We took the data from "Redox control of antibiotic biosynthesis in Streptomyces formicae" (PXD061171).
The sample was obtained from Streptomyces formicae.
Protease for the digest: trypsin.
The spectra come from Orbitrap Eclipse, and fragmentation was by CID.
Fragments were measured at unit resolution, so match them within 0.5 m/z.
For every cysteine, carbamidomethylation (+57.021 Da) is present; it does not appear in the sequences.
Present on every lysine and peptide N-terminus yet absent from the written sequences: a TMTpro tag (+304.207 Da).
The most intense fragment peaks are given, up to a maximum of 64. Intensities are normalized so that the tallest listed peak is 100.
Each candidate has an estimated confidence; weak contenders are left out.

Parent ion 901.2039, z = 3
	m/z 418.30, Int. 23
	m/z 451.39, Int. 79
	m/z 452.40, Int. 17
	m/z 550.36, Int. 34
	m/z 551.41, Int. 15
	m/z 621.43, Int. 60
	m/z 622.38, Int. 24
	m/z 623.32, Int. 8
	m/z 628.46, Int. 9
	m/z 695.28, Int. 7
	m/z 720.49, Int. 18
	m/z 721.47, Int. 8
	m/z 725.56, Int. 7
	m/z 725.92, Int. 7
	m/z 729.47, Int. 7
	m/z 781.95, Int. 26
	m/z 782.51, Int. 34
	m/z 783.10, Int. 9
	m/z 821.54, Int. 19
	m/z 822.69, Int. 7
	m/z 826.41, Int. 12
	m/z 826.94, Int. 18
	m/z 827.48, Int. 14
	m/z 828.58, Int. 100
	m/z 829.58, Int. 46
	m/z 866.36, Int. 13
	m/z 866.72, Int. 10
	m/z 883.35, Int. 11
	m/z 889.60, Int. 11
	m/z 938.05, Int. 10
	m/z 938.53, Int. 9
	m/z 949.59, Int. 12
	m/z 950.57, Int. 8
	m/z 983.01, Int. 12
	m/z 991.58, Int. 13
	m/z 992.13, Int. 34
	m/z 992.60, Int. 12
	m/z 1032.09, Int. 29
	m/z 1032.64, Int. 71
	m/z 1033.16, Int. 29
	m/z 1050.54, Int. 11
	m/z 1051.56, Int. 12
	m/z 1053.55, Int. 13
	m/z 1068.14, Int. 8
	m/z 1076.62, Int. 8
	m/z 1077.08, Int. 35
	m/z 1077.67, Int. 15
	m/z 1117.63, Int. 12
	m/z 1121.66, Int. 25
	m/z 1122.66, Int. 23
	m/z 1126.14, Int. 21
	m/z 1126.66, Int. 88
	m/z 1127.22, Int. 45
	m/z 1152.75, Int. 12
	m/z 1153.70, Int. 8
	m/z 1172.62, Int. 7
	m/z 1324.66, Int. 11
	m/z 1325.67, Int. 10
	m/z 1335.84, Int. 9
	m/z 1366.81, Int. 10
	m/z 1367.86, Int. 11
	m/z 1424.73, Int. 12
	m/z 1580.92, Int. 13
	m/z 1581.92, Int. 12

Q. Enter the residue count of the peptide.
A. Residue count: 21.

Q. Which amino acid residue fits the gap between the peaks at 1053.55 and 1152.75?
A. Peak-to-peak difference 99.20; matches valine (V), residue mass 99.07.

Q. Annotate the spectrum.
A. 451.39 -> y1+; 550.36 -> y2+; 621.43 -> y3+; 720.49 -> y4+; 821.54 -> y5+; 949.59 -> y6+; 1121.66 -> y8+; 1335.84 -> y10+; 418.30 -> b1+; 628.46 -> b3+; 729.47 -> b4+; 828.58 -> b5+; 1053.55 -> b8+; 1152.75 -> b9+; 1366.81 -> b11+; 1580.92 -> b13+; 991.58 -> b17++; 1077.08 -> b19++; 1126.14 -> b20++; 725.56 -> b12-H2O++; 781.95 -> b13-H2O++; 1032.09 -> b18-H2O++; 452.40 -> y1+ M+1; 551.41 -> y2+ M+1; 622.38 -> y3+ M+1; 721.47 -> y4+ M+1; 822.69 -> y5+ M+1; 829.58 -> b5+ M+1; 950.57 -> y6+ M+1; 1153.70 -> b9+ M+1; 1581.92 -> b13+ M+1

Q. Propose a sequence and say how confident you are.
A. LPITVPAGVDVTIDGQTVAVK (secure)

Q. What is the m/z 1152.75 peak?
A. Assignment for m/z 1152.75: b9+, i.e. the first 9 residues (LPITVPAGV), charge 1+.

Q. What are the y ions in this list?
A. y1, y2, y3, y4, y5, y6, y8 and y10.

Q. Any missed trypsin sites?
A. No, none.

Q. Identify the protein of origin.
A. Large ribosomal subunit protein uL6 (rplF, A0A291QE32), residues 7 to 27.